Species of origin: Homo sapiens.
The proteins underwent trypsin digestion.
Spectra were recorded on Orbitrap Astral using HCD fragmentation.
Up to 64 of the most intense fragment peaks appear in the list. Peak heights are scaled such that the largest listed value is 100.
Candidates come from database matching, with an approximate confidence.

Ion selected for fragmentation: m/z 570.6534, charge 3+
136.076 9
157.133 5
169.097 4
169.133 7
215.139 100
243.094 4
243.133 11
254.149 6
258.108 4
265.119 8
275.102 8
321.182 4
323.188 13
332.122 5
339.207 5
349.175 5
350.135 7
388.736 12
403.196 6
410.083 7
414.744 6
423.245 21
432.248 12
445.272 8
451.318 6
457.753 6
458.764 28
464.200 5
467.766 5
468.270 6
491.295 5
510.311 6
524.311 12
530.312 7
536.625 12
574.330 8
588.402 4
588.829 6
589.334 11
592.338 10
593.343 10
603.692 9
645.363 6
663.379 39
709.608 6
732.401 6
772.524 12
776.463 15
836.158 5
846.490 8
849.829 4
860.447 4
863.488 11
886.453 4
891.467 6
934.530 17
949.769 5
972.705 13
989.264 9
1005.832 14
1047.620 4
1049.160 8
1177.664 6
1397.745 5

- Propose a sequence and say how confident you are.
  [TMTpro]-WTAISALEYGVPV
Confidence in the match: 0.99

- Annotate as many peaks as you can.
  215.139 -> y(2)+, 663.379 -> b(3)+, 934.530 -> b(6)+, 776.463 -> b(4)+, 863.488 -> b(5)+, 592.338 -> b(2)+, 136.076 -> imm(Y), 574.330 -> b(2)-H2O+, 350.135 -> EYG internal, 254.149 -> GVP internal, 645.363 -> b(3)-H2O+, 332.122 -> EYG-H2O internal, 491.295 -> b(1)+, 1047.620 -> b(7)+

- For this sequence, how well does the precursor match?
  theoretical_mz=570.6526; error=+1.3 ppm.

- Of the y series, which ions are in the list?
  y2.